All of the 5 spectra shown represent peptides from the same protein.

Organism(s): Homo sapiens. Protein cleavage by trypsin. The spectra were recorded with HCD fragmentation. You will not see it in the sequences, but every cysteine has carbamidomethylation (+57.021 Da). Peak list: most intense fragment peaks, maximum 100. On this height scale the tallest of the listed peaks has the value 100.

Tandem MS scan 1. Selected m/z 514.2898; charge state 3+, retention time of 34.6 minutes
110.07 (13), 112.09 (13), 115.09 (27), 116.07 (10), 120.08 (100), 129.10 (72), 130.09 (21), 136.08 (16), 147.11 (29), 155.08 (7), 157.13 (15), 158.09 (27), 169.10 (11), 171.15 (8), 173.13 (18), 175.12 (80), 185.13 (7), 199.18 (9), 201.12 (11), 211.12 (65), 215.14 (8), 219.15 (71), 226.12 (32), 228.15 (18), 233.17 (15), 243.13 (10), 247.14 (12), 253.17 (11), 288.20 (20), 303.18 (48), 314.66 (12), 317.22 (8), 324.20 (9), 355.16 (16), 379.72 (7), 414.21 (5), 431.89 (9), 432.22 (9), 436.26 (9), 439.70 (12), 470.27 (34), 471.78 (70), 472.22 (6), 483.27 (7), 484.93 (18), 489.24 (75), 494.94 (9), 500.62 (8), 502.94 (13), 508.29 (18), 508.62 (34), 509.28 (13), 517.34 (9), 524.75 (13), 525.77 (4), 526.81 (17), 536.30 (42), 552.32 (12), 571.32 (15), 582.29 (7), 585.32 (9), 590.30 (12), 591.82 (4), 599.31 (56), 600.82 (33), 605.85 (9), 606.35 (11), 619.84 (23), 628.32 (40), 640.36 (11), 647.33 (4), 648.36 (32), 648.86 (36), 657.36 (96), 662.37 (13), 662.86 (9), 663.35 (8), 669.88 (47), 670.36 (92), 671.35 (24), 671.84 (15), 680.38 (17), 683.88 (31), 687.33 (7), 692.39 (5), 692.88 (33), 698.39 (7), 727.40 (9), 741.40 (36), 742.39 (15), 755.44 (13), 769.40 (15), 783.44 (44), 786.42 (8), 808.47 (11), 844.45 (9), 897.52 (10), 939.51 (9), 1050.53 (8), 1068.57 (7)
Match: ARLEEALLRGEGAR [99%]
Peak identities: imm. R-NH3 112.09; int AL-CO 157.13; y(1)-NH3 158.09; y(1) 175.12; int AL 185.13; b(2)-NH3 211.12; int LE-CO 215.14; b(2) 228.15; int LE 243.13; y(3) 303.18; y(6)-NH3^2 314.66; b(3)-NH3 324.20; y(7)^2 379.72; y(4)-H2O 414.21; y(4) 432.22; y(8)^2 436.26; b(4) 470.27; y(9)^2 471.78; y(5)-NH3 472.22; y(5) 489.24; p-H2O^3 508.29; p-NH3^3 508.62; b(9)^2 526.81; y(10)^2 536.30; a(5) 571.32; b(5)-NH3 582.29; y(11)-H2O^2 591.82; b(5) 599.31; y(11)^2 600.82; b(11)^2 619.84; y(6)-NH3 628.32; b(12)^2 648.36; b(12)^2 M+1 648.86; y(12)^2 657.36; b(13)^2 683.88; y(7)-NH3 741.40; a(7) 755.44; b(7) 783.44

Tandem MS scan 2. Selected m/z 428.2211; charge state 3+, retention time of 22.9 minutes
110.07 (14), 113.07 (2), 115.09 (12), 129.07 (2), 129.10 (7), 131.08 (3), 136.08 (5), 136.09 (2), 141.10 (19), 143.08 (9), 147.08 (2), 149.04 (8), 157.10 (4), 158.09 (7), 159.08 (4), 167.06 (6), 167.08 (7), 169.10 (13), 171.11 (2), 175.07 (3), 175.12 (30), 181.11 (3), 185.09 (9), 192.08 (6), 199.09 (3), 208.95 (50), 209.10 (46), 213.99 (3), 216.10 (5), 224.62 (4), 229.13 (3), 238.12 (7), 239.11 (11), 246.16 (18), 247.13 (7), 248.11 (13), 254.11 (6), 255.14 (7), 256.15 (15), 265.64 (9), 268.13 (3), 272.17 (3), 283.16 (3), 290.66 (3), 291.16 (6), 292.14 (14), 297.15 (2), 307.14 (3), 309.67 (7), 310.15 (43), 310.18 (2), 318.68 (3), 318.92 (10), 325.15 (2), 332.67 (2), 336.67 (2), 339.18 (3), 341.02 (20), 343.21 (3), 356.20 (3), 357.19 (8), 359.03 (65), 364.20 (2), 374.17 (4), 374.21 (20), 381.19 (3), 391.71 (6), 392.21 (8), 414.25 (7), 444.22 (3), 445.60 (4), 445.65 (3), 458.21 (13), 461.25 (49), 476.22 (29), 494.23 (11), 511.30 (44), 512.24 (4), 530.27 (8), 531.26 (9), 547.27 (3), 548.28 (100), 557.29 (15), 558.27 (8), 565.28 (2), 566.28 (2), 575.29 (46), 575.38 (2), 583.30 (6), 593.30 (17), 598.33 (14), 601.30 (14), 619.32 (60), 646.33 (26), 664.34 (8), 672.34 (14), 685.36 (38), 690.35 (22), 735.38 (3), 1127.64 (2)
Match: AHTPSVAASSQAR [99%]
Peak identities: imm. H 110.07; int AA-CO 115.09; int AS-CO 131.08; int AA 143.08; int SS-CO 147.08; int PS-CO 157.10; y(1)-NH3 158.09; int AS 159.08; int PS-H2O 167.08; int VA 171.11; int SS 175.07; y(1) 175.12; a(2) 181.11; int PS 185.09; b(2) 209.10; int SQ 216.10; y(2)-NH3 229.13; int HT 239.11; y(2) 246.16; y(5)-H2O^2 265.64; b(3)-H2O 292.14; b(6)^2 297.15; b(3) 310.15; b(7)^2 332.67; y(7)-H2O^2 336.67; y(3)-H2O 356.20; y(3)-NH3 357.19; int ASSQ 374.17; y(3) 374.21; y(4)-NH3 444.22; y(4) 461.25; b(5)-H2O 476.22; b(5) 494.23; y(5)-H2O 530.27; y(5) 548.28; b(6)-H2O 575.29; b(6) 593.30; y(6)-H2O 601.30; y(6) 619.32; b(7)-H2O 646.33; b(7) 664.34; y(7)-H2O 672.34; y(7) 690.35; b(8) 735.38

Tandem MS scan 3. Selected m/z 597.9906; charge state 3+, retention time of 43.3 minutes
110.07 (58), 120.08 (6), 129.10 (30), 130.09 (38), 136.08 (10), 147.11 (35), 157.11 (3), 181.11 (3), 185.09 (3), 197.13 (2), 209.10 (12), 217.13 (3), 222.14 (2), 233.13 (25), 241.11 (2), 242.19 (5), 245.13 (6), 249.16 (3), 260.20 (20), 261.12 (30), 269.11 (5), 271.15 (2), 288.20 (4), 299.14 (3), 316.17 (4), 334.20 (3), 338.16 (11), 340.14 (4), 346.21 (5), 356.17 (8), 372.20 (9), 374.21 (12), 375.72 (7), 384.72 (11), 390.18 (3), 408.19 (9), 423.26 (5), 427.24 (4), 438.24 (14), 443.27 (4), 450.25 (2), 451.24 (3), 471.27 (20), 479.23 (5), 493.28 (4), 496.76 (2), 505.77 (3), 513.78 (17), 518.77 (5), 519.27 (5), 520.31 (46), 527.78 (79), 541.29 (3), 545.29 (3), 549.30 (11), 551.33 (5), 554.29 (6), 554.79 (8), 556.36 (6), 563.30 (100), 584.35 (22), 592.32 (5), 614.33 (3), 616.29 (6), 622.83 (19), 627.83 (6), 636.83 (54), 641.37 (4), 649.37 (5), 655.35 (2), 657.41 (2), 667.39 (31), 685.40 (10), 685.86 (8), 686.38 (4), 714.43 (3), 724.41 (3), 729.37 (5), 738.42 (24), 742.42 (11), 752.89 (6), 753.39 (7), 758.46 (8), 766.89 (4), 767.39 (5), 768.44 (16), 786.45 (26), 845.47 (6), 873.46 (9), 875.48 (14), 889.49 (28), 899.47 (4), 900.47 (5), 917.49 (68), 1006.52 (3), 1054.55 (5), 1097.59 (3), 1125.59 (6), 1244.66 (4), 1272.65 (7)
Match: RNTVLTTMHAFPYIK [99%]
Peak identities: imm. H 110.07; imm. F 120.08; y(1)-H2O 129.10; y(1)-NH3 130.09; imm. Y 136.08; y(1) 147.11; int HA-CO 181.11; int HA 209.10; int FP-CO 217.13; int PY-CO 233.13; int MH-CO 241.11; y(2)-H2O 242.19; int FP 245.13; y(2) 260.20; int PY 261.12; int MH 269.11; b(2) 271.15; int AFP 316.17; y(5)^2 334.20; int MHA 340.14; int HAF 356.17; b(3) 372.20; int PYI 374.21; b(7)-H2O^2 384.72; int FPY 408.19; y(3) 423.26; y(7)^2 438.24; a(4) 443.27; b(8)-H2O^2 450.25; b(4) 471.27; int AFPY 479.23; b(9)-H2O^2 518.77; b(9)-NH3^2 519.27; y(4) 520.31; b(9)^2 527.78; y(9)-H2O^2 545.29; y(9)^2 554.29; y(9)^2 M+1 554.79; a(5) 556.36; b(10)^2 563.30; b(5) 584.35; p-NH3^3 592.32; b(11)-H2O^2 627.83; b(11)^2 636.83; y(5) 667.39; b(6) 685.40; y(6) 738.42; b(13)^2 766.89; b(13)^2 M+1 767.39; b(7)-H2O 768.44; b(7) 786.45; y(7) 875.48; a(8) 889.49; b(8)-H2O 899.47; b(8)-H2O M+1 900.47; b(8) 917.49; y(8) 1006.52; b(9) 1054.55; a(10) 1097.59; b(10) 1125.59; a(11) 1244.66; b(11) 1272.65

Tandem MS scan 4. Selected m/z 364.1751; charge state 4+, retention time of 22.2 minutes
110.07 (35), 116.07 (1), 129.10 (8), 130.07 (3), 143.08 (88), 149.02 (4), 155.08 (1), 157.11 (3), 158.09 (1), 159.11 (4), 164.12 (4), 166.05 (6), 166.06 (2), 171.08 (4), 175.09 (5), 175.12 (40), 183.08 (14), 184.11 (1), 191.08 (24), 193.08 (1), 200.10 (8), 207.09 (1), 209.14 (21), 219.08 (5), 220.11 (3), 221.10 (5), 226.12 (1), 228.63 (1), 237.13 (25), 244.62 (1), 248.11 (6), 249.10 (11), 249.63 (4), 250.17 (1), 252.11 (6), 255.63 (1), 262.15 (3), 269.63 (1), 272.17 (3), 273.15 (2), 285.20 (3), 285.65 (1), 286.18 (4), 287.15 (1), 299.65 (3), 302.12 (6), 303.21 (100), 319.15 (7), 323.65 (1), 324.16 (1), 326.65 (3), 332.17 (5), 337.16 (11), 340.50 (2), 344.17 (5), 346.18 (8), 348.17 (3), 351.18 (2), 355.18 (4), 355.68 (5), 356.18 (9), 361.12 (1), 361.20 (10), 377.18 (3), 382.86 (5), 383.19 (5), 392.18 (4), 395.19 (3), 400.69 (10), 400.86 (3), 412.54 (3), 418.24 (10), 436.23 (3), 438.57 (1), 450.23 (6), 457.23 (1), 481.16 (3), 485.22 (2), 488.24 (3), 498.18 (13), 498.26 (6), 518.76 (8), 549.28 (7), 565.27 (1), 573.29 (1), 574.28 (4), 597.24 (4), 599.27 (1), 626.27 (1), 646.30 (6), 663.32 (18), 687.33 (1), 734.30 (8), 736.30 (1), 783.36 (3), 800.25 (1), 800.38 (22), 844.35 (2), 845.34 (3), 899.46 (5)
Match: SMAQHVHNMDKR [99%]
Peak identities: imm. H 110.07; y(1)-H2O 157.11; y(1)-NH3 158.09; y(1) 175.12; a(2) 191.08; int AQ 200.10; int HV-CO 209.14; b(2) 219.08; int HV 237.13; int HN 252.11; y(2)-H2O 285.20; y(2)-NH3 286.18; y(2) 303.21; y(5)-NH3^2 323.65; y(5)^2 332.17; int AQH 337.16; y(8)^3 346.18; int VHN 351.18; int NMD 361.12; y(6)-NH3^2 392.18; y(6)^2 400.69; y(10)^3 412.54; y(3) 418.24; int AQHV 436.23; y(7)^2 450.23; int HVHN 488.24; int HNMD 498.18; y(8)^2 518.76; y(4) 549.28; y(5)-NH3 646.30; y(5) 663.32; y(6)-NH3 783.36; y(6) 800.38; y(7) 899.46

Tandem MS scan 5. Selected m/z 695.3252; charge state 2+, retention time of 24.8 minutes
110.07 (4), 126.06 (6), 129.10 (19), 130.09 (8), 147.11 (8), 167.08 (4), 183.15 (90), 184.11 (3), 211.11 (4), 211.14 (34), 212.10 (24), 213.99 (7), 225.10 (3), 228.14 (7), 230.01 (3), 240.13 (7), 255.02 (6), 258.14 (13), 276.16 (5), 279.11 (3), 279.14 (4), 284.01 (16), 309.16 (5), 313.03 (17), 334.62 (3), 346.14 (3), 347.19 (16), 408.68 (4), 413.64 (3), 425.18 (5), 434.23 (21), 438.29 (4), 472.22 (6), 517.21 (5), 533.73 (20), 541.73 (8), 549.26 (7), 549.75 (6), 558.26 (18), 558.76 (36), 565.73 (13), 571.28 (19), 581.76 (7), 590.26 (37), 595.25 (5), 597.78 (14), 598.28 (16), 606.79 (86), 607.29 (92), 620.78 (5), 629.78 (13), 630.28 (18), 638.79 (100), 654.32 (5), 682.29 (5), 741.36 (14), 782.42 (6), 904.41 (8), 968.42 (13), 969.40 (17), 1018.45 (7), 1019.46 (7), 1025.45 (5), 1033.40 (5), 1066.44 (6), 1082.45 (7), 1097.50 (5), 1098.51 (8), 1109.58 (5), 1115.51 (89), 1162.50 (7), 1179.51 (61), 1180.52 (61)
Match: LPPNYSM[+15.9949]HSAEK [99%]
Peak identities: imm. H 110.07; y(1)-H2O 129.10; y(1)-NH3 130.09; y(1) 147.11; a(2) 183.15; b(2) 211.14; y(2)-H2O 258.14; y(2) 276.16; int PPN 309.16; y(3) 347.19; y(4) 434.23; int PPNY 472.22; y(9)^2 541.73; y(10)-CH4SO^2 558.26; y(5) 571.28; y(10)^2 590.26; y(11)-CH4SO^2 606.79; y(11)-CH4SO^2 M+1 607.29; y(11)-H2O^2 629.78; y(11)-NH3^2 630.28; y(11)^2 638.79; b(6)-H2O 654.32; y(7)-CH4SO 741.36; y(8) 968.42; b(9)-H2O 1025.45; y(9) 1082.45; y(10)-CH4SO 1115.51; y(10) 1179.51; y(10) M+1 1180.52

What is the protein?
Dedicator of cytokinesis protein 8 (DOCK8, Q8NF50).